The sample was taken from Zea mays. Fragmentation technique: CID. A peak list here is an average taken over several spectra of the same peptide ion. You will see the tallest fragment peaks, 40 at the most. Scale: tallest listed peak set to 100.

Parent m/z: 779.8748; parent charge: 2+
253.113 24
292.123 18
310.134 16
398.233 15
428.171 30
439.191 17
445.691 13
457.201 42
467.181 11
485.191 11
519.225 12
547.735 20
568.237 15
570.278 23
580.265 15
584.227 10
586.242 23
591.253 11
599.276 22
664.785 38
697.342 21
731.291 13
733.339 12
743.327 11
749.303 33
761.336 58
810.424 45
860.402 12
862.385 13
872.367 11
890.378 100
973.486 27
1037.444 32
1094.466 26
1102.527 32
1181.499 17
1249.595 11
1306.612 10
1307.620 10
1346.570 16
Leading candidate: VIPGSADGLYEFGSF (prob. 99%)
PTMs: none
Formula: C73H103N15O23
Backbone bonds with an ion: 7 of 14
Annotation: y2 at 253.11; y3-H2O at 292.12; y3 at 310.13; internal-PGSAD at 428.17; y4-H2O at 439.19; y4 at 457.20; internal-PGSADG at 485.19; y5-H2O at 568.24; y5 at 586.24; b8 at 697.34; y6-H2O at 731.29; y6 at 749.30; b9 at 810.42; y7 at 862.39; b10 at 973.49; b11 at 1102.53; b12 at 1249.60; b13 at 1306.61; b13 isotope at 1307.62; y13 at 1346.57